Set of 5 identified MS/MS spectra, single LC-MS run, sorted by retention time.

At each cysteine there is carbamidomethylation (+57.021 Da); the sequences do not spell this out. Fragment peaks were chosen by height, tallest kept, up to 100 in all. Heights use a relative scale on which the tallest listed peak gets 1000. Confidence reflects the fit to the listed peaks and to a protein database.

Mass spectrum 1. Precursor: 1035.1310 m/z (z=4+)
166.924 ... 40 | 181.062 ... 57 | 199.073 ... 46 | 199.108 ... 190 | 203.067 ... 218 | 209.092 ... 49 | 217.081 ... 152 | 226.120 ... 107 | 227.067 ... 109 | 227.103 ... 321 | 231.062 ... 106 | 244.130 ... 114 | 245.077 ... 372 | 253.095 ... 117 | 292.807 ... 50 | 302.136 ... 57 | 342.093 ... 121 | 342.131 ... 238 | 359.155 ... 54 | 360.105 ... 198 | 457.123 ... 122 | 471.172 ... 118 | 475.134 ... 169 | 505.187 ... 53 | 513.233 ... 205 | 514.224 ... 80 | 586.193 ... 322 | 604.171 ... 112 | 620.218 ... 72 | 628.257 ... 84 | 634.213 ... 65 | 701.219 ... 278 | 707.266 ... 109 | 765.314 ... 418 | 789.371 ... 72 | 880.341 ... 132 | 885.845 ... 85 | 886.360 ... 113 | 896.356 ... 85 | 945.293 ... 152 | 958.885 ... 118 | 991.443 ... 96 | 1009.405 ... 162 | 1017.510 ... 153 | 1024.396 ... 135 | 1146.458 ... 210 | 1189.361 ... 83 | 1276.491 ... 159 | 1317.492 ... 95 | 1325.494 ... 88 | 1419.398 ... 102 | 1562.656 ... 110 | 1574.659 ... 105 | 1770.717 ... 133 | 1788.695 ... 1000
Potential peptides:
1) SDVPEDEDDEDEDDDEDAADKPETGEEHEDHDHDEL [90%]
Bonds covered: 10 of 35; Source protein: Calreticulin (g.21895, A0A1B6GKB2)
Fragment assignments:
mz,ion
203.067,b2
302.136,b3
342.093,DED-H2O internal
342.131,PED internal
360.105,DED internal
471.172,PEDE internal
475.134,DEDD internal
505.187,y8^2
513.233,y4
628.257,y5
765.314,y6
880.341,y7
885.845,y15-H2O^2
958.885,y16^2
1009.405,y8
1146.458,y9
1770.717,y15-H2O
1788.695,y15

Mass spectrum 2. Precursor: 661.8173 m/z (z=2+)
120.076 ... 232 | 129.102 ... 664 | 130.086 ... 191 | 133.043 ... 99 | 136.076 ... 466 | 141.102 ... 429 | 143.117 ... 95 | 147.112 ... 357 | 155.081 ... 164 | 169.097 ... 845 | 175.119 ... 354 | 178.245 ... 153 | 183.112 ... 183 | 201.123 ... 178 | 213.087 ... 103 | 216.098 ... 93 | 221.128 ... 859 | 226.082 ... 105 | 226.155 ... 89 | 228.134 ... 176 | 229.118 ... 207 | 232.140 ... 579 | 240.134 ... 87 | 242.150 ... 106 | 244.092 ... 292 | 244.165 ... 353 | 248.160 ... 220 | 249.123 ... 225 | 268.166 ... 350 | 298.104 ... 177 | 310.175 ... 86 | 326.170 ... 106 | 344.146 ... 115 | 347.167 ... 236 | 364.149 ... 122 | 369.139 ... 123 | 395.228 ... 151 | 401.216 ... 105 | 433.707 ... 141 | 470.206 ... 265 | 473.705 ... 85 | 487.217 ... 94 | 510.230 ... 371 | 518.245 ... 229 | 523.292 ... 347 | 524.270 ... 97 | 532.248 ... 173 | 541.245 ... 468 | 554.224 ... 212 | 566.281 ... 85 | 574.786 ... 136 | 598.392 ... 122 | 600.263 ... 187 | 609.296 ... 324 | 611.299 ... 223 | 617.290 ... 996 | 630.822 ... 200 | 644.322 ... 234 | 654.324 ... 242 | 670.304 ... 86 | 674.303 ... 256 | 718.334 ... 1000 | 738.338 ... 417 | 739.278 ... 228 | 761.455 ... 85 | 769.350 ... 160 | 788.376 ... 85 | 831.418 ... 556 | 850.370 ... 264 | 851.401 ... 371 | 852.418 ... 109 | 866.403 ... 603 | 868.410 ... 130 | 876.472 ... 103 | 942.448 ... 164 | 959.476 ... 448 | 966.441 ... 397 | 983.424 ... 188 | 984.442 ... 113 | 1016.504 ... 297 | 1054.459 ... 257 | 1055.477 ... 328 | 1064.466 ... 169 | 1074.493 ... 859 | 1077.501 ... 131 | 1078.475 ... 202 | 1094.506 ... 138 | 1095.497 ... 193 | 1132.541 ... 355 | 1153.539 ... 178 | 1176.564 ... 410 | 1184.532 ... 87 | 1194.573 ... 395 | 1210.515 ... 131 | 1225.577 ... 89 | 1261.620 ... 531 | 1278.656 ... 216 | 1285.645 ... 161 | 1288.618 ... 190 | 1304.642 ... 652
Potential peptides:
1) TFDQLTPEESR [95%]
Bonds covered: 6 of 10; Source protein: Reticulocalbin-3 (g.39660, A0A1B6FGF5)
Fragment assignments:
mz,ion
175.119,y1
221.128,a2
249.123,b2
364.149,b3
600.263,y5-NH3
617.290,y5
718.334,y6
831.418,y7
942.448,y8-NH3
959.476,y8

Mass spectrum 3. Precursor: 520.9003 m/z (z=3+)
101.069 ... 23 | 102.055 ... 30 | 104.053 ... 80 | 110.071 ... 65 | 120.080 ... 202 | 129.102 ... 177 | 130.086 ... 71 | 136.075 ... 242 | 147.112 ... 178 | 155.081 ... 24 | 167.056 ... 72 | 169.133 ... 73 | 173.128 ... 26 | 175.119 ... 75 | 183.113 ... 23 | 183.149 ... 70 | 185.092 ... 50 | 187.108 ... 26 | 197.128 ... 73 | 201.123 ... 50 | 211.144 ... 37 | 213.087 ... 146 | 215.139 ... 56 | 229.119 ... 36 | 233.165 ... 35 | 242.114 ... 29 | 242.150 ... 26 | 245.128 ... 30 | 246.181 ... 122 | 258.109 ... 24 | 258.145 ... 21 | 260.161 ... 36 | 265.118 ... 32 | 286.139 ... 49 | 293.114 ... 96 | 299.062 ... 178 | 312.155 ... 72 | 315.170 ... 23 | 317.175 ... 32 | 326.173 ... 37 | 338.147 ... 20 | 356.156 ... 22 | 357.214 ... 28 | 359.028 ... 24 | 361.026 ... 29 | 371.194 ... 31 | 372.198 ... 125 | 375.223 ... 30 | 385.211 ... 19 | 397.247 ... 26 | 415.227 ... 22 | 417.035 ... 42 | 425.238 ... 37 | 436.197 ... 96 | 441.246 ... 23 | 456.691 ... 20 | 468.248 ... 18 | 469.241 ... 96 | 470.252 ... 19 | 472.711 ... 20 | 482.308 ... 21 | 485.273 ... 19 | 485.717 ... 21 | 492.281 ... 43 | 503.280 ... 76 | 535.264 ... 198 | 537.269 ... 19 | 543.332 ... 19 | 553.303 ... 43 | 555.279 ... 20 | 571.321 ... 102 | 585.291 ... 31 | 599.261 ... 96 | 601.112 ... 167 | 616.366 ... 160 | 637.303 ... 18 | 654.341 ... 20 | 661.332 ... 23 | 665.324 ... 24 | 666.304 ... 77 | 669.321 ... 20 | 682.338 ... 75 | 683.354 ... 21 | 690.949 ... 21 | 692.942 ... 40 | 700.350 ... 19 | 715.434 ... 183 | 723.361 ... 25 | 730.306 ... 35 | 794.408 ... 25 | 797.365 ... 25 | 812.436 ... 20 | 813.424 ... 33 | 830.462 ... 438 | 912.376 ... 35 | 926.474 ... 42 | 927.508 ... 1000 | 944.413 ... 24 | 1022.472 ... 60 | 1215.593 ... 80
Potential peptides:
1) VGEVTVDMMYGGM(+15.99)R [90%]
Bonds covered: 7 of 13; Source protein: Citrate synthase (g.23397, A0A1B6FW63)
Fragment assignments:
mz,ion
102.055,E immonium
104.053,M immonium
129.102,a2
136.075,Y immonium
175.119,y1
258.145,a3
286.139,b3
357.214,a4
372.198,y4-CH4SO
385.211,b4
436.197,y4
468.248,b5-H2O
535.264,y5-CH4SO
599.261,y5
666.304,y6-CH4SO
682.338,b7-H2O
700.350,b7
730.306,y6
912.376,y8-CH4SO
944.413,b9-H2O
Further peaks fit a co-eluting peptide: LPDVLQEVK (2+), giving y1 147.112, b2 211.144, y2 246.181, b3 326.173, y3 375.223, b4 425.238, y4 503.280, y5 616.366, y6 715.434, y7 830.462, y8 927.508

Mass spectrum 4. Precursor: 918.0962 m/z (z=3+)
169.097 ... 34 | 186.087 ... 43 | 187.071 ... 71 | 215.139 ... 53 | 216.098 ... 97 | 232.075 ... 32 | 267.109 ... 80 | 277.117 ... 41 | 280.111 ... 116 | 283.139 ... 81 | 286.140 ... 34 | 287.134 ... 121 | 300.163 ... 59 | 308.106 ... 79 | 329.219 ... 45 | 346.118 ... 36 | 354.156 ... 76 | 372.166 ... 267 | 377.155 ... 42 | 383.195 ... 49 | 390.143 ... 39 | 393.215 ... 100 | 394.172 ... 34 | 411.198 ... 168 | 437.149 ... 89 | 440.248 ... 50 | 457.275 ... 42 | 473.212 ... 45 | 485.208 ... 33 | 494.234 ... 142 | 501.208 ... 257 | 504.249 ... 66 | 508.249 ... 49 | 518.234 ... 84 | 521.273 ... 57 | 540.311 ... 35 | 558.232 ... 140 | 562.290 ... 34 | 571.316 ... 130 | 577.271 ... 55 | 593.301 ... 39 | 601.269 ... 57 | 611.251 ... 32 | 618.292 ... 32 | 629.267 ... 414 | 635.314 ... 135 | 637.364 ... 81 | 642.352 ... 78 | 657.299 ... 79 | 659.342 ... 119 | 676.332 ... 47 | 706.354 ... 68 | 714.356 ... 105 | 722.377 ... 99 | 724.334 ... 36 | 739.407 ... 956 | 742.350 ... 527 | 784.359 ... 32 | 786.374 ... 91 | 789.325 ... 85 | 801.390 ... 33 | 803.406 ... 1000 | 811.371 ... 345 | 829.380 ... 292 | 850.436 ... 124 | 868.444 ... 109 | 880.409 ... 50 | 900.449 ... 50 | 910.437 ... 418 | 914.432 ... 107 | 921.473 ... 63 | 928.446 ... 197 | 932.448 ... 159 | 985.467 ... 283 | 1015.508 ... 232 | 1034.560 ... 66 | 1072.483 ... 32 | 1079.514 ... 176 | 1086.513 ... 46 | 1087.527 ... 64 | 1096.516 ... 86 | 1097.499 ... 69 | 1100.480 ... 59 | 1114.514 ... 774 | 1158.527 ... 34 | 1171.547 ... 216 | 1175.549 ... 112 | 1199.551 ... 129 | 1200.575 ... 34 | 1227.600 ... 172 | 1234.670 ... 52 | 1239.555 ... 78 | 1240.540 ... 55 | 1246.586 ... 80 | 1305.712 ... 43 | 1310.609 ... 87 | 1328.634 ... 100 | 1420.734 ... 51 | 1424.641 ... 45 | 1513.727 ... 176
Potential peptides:
1) AYHEQLSVGEITNACFEPANQM(+15.99)VK [99%]
Bonds covered: 18 of 23; Source protein: Tubulin alpha chain (g.28695, A0A1B6G7P2)
Fragment assignments:
mz,ion
169.097,PA internal
186.087,NA internal
187.071,GE internal
215.139,IT internal
216.098,TN internal
232.075,AC internal
267.109,HE internal
277.117,FE internal
280.111,CF-CO internal
283.139,PAN internal
286.140,VGE internal
287.134,TNA internal
308.106,CF internal
329.219,y3-CH4SO
346.118,NAC internal
354.156,b3-H2O
372.166,b3
390.143,NQM(+15.99) internal
393.215,y3
411.198,PANQ internal
437.149,CFE internal
457.275,y4-CH4SO
473.212,a4
501.208,b4
504.249,y4-NH3
508.249,HEQL internal
521.273,y4
558.232,YHEQ internal
571.316,y5-CH4SO
601.269,a5
611.251,b5-H2O
618.292,y5-NH3
629.267,b5
635.314,y5
642.352,y6-CH4SO
657.299,PANQM(+15.99)V internal
706.354,y6
714.356,a6
724.334,b6-H2O
739.407,y7-CH4SO
742.350,b6
786.374,y7-NH3
801.390,a7
803.406,y7
811.371,b7-H2O
829.380,b7
900.449,a8
910.437,b8-H2O
914.432,y8-H2O
928.446,b8
932.448,y8
985.467,b9
1079.514,y9
1086.513,a10
1097.499,b10-NH3
1114.514,b10
1175.549,y10-CH4SO
1227.600,b11
1239.555,y10
1246.586,y11-CH4SO
1328.634,b12
1424.641,y12
1513.727,b14

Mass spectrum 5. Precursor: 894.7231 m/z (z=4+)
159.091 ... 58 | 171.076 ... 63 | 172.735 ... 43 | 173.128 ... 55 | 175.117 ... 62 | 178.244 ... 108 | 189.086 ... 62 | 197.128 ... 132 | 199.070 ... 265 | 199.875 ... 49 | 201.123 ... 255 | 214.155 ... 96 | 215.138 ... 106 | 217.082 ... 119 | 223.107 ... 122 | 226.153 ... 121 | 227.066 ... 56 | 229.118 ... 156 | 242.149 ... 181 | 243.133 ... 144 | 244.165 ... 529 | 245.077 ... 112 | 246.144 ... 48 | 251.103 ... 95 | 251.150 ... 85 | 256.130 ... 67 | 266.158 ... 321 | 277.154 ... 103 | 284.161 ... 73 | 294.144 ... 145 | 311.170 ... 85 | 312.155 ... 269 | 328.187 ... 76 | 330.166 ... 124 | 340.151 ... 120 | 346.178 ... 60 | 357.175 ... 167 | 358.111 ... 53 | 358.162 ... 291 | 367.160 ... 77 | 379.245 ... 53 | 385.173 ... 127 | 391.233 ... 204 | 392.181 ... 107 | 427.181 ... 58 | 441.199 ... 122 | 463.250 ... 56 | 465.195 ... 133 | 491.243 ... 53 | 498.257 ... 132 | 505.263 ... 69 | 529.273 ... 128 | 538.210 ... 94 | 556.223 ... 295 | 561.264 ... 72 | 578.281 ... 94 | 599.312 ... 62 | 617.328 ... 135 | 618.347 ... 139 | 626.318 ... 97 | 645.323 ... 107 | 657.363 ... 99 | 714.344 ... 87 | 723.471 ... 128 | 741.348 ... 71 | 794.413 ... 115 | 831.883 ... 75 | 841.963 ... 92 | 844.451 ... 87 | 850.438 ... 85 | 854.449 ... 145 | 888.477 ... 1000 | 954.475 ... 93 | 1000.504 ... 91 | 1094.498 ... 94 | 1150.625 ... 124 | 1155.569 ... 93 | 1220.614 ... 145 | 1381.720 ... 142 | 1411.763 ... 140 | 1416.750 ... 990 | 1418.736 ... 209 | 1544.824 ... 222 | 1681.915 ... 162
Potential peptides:
1) ESLEDLQLSYVDLYLIHKPVGFQPGTELFPK [90%]
Bonds covered: 10 of 30
Fragment assignments:
mz,ion
189.086,a2
199.070,b2-H2O
217.082,b2
226.153,y2-H2O
244.165,y2
256.130,PGT internal
312.155,b3-H2O
328.187,VDL internal
330.166,b3
340.151,LED-H2O internal
357.175,DLQ internal
358.162,LED internal
379.245,IHK internal
385.173,PGTE internal
391.233,y3
392.181,DLY internal
441.199,b4-H2O
465.195,SYVD internal
498.257,PGTEL internal
505.263,DLYL internal
529.273,PVGFQ internal
556.223,b5-H2O
645.323,PGTELF internal
854.449,y22^3
888.477,y8
1220.614,y11
1416.750,y13
1544.824,y14
1681.915,y15

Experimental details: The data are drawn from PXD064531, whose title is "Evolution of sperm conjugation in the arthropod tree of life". Sample details: organism: Cuerna striata; material: spermatostyles (pooled from several males); extract: SDS-PAGE gel slice, in-gel tryptic digest; fraction: gel slice 4. The digestion used trypsin. Mass spectrometer used: Orbitrap Fusion Lumos.